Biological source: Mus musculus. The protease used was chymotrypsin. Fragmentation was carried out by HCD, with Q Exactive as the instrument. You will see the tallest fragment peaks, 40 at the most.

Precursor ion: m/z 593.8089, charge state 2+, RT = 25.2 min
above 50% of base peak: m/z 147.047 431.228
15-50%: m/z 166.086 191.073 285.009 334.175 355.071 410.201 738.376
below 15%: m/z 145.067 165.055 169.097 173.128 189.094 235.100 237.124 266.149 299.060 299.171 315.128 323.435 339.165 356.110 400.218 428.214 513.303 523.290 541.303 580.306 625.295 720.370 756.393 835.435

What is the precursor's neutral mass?
Subtract 1.00728 from the m/z and multiply the result by 2: 1185.603 Da.

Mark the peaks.
166.086 -> y1, 237.124 -> y2, 334.175 -> y3, 431.228 -> y4, 428.214 -> b5, 541.303 -> b6, 756.393 -> b9, 339.165 -> b4-H2O, 410.201 -> b5-H2O, 523.290 -> b6-H2O, 580.306 -> b7-H2O, 738.376 -> b9-H2O, 835.435 -> b10-H2O, 400.218 -> a5, 513.303 -> a6, 169.097 -> internal PA, 266.149 -> internal PPA, 299.171 -> internal GIGA

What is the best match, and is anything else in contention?
EGIGAIGGTPPAF (prob. 99%)